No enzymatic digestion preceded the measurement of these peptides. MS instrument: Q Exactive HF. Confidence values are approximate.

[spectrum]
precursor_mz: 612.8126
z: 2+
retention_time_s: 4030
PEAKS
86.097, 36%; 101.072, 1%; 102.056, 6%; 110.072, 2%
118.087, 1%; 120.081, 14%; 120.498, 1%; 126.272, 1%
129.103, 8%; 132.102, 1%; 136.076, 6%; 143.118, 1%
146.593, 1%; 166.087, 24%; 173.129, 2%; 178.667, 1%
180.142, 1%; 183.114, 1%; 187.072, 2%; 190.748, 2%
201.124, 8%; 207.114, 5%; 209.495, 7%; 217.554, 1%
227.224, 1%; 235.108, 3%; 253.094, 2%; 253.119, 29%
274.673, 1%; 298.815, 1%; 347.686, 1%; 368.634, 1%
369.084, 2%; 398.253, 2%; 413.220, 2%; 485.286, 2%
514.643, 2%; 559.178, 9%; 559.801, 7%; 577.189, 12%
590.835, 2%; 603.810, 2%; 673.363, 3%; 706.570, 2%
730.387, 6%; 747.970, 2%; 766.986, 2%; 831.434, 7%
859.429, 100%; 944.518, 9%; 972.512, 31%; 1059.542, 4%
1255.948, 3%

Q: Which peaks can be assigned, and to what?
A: 859.429: b8, 86.097: immonium L/I, 972.512: b9, 253.119: y2, 166.087: y1, 120.081: immonium F, 944.518: a9, 201.124: int(IS), 831.434: a8, 102.056: immonium E, 730.387: b7, 1059.542: b10, 235.108: y2-18, 673.363: b6, 187.072: int(GE), 603.810: parent-18(2+), 398.253: b3, 485.286: b4, 173.129: int(IS-28), 101.072: immonium Q, 183.114: int(IS-18)

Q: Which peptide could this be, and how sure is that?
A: RQISTSGELSF
Confidence in the match: 0.99

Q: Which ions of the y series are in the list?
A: y1 and y2.

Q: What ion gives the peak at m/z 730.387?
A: What appears at m/z 730.387 is b7, namely the first 7 residues (RQISTSG), charge 1+.

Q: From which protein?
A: Spatacsin (SPG11, Q96JI7), residues 1824 to 1834.

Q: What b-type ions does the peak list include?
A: b3, b4, b6, b7, b8, b9 and b10.